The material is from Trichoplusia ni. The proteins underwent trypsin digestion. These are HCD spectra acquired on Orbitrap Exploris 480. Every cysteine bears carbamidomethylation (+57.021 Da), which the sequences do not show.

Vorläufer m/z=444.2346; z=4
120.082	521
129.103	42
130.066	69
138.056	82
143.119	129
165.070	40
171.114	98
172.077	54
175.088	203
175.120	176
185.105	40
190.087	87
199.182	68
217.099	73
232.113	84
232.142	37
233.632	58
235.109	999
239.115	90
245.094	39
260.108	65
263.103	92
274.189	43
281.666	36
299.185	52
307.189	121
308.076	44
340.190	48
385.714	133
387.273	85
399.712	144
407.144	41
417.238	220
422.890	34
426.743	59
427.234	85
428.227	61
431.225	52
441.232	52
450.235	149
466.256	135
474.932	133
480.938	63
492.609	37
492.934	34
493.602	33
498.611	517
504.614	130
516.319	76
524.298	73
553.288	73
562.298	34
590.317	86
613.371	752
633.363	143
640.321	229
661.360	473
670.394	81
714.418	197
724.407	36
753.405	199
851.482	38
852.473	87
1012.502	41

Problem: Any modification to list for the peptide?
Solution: No, nothing to report.

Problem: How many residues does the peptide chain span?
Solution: The peptide is 15 residues long.

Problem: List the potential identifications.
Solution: DFAARPQHHTPEIVR, probability 0.99

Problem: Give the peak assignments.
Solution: {"imm F": 120.08, "y1": 175.12, "a2": 235.11, "internal HT": 239.12, "b2-H2O": 245.09, "b2": 263.10, "y2": 274.19, "internal AAR": 299.19, "y5++": 307.19, "internal PEI": 340.19, "y3": 387.27, "y7-H2O++": 417.24, "y12+++": 480.94, "y13+++": 504.61, "y4": 516.32, "y5": 613.37, "b6-H2O": 640.32, "y6": 714.42, "y7": 851.48}

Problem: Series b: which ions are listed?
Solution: b2.